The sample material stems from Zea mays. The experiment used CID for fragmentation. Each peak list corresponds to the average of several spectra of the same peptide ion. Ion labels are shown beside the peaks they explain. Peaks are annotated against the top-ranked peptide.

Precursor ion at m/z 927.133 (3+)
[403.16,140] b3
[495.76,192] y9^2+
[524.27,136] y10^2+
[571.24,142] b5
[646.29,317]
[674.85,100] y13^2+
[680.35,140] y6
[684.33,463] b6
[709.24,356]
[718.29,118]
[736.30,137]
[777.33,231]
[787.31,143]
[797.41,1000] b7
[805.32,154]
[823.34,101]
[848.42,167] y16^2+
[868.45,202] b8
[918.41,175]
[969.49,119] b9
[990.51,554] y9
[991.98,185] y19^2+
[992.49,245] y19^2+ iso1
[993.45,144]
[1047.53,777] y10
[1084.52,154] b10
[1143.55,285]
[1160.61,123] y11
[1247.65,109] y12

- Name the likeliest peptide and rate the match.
  LC(+57.02)EPALIATDPSYTSLGPNVEAAVYK
Conf.: 0.99

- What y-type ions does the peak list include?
  y6, y9, y10, y11, y12, y13, y16 and y19.

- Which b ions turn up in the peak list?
  b3, b5, b6, b7, b8, b9 and b10.